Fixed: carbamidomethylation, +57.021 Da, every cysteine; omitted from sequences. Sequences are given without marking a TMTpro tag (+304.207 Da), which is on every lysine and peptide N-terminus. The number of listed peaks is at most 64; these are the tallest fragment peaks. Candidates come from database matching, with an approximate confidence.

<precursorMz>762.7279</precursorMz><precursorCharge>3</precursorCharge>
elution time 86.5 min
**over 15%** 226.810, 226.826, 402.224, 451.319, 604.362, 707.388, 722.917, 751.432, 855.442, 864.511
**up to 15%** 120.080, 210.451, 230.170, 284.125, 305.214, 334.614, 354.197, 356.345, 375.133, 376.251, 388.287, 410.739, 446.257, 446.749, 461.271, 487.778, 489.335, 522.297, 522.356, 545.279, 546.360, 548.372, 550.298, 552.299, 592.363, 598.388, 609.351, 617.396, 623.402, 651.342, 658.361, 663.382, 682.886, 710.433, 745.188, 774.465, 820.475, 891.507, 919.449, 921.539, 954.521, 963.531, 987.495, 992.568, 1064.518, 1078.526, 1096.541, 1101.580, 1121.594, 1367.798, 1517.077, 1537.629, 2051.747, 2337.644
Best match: STVDLATEFVNM(+15.99)IQNQR
How sure: 99%
Chemical formula: C91[13C]7H161N25[15N]2O33S; Monoisotopic mass: 2285.1646 Da; Mass error: -1.2 ppm; Matched intensity: 22%; Bond coverage: 9 of 16; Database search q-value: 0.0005; Source protein: Flagellar hook protein FlgE (flgE, Q6MHY9); Position in protein: 387-403; Organism: Bdellovibrio bacteriovorus; Observed mass: 2285.162 Da
Peak labels: 707.388 b(4)+ | 855.442 y(7)-CH4SO+ | 120.080 immonium F | 1101.580 y(9)-CH4SO+ | 992.568 b(7)+ | 545.279 y(4)+ | 891.507 b(6)+ | 658.361 y(5)+ | 820.475 b(5)+ | 919.449 y(7)+ | 1121.594 b(8)+ | 592.363 b(3)+ | 305.214 intact tag

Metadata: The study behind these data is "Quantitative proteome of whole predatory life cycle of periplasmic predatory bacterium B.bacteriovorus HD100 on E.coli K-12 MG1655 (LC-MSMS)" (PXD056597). Sample origin: Bdellovibrio bacteriovorus HD100. Recorded for this sample: strain: HD100 and K-12 MG1655; material: cell pellet; genotype: wild type; medium: Ca/HEPES buffer. Peptides were generated by digestion with trypsin. MS instrument: Orbitrap Fusion Lumos.